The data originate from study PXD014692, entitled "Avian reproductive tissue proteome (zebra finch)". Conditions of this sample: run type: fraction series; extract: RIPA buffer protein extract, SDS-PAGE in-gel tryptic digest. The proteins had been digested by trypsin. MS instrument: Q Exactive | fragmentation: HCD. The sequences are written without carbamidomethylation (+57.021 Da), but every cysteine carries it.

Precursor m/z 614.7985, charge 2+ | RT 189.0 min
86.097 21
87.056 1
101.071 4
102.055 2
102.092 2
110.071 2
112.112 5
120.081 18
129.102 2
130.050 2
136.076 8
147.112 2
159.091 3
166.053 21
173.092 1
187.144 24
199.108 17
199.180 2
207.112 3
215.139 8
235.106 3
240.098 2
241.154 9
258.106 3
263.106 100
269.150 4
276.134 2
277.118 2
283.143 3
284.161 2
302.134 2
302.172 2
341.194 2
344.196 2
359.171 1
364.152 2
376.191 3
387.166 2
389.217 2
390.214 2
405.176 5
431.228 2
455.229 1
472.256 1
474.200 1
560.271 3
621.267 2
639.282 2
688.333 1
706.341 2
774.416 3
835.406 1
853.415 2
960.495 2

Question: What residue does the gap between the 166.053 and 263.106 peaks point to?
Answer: With a residue mass of 97.053, proline (P) matches the gap of 97.053.

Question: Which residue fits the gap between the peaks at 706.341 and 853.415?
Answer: Difference 147.074, in line with phenylalanine (F) (residue mass 147.068).

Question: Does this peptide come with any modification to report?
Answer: Affirmative: oxidation on M10.

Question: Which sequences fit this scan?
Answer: TLSFEQFLPM(+15.99), near certain, 98%

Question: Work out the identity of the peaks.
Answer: Imm-L/I (86.097), Imm-Q (101.071), Imm-E (102.055), Imm-F (120.081), y_1 (166.053), a_2 (187.144), y_2-CH4SO (199.108), internal SF-CO (207.112), b_2 (215.139), internal SF (235.106), internal EQ-H2O (240.098), internal EQ (258.106), y_2 (263.106), internal QF (276.134), internal FE (277.118), b_3-H2O (284.161), b_3 (302.172), internal SFE (364.152), y_3 (376.191), internal FEQ-H2O (387.166), internal QFL (389.217), internal FEQ (405.176), b_4-H2O (431.228), b_5-H2O (560.271), b_6-H2O (688.333), b_6 (706.341), b_7-H2O (835.406), b_7 (853.415)

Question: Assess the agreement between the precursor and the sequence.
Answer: The m/z should be 614.7996 in theory, so the error is -1.7 ppm.